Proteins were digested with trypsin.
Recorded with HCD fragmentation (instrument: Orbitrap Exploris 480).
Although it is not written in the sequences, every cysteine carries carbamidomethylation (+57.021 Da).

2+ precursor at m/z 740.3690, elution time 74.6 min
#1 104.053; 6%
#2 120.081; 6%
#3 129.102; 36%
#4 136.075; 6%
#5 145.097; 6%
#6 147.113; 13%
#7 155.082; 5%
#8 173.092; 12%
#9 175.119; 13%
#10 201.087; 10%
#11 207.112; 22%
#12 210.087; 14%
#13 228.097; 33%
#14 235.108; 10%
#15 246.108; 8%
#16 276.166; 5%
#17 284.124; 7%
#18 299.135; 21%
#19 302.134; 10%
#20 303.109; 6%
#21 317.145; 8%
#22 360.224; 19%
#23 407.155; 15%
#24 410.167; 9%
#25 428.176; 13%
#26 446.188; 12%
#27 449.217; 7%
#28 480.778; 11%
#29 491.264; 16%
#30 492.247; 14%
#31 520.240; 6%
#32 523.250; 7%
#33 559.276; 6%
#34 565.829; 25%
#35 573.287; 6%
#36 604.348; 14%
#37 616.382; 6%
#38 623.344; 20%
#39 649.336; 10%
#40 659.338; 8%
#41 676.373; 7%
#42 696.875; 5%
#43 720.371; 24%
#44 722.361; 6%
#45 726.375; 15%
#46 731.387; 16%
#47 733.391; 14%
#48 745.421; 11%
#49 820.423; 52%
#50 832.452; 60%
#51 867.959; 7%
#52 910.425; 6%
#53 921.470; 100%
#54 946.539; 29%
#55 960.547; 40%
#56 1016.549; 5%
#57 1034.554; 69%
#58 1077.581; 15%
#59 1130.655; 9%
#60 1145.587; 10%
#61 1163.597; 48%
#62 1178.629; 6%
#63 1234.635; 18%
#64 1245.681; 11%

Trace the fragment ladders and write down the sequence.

A precursor at m/z 740.3690 with charge 2+ means a neutral mass of 1478.723 Da.

The y ions, taken from the C-terminus, build up from water plus a proton (19.018):
y1 147.113: +128.095 = K
y? 360.224: +213.111 = tentatively G + R, or N + V, order unknown
y? 491.264: +131.040 = M
y? 604.348: +113.084 = L/I
y? 733.391: +129.043 = E
y? 820.423: +87.032 = S
y? 921.470: +101.047 = T
y? 1034.554: +113.084 = L/I
y? 1163.597: +129.043 = E
y? 1234.635: +71.038 = A
What remains between the final y ion and the whole peptide (MH+)? 245.10 = tentatively M + N, order unknown

Series: b; read from: N-terminus; start: a proton (1.007):
b? 246.108: +245.101 = tentatively M + N, order unknown
b? 317.145: +71.037 = A
b? 446.188: +129.043 = E
b? 559.276: +113.088 = L/I

Reading, N- to C-terminus: {245.101}AELTSELM{213.111}K (unresolved stretches are given as masses). I and L are not distinguished.

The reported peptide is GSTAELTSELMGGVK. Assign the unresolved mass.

The gap of 245.101 is GST, calculated 245.101.
The gap of 213.111 is GGV, calculated 213.111.
Whole peptide: calculated 1478.729 Da, measured 1478.723.

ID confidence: 99%
Fragment ions:
- imm. M, 104.053
- y(1)-H2O, 129.102
- internal-TA-CO, 145.097
- y(1), 147.113
- internal-TA-H2O, 155.082
- internal-TA, 173.092
- internal-AE, 201.087
- b(3)-H2O, 228.097
- b(3), 246.108
- internal-TAE-H2O, 284.124
- b(4)-H2O, 299.135
- internal-TAE, 302.134
- b(4), 317.145
- y(4), 360.224
- b(5)-H2O, 428.176
- b(5), 446.188
- y(5), 491.264
- b(6), 559.276
- y(6), 604.348
- y(13)-H2O²⁺, 659.338
- y(7), 733.391
- y(8), 820.423
- y(9), 921.470
- y(10)-H2O, 1016.549
- y(10), 1034.554
- y(11)-H2O, 1145.587
- y(11), 1163.597
- y(12), 1234.635
Another precursor seems to contribute: MGNTMLLATVCAAK, 2+, precursor 740.86. Ions: y(4) 449.217, y(6) 649.336, y(7) 720.371, y(9) 946.539, y(10) 1077.581, y(11) 1178.629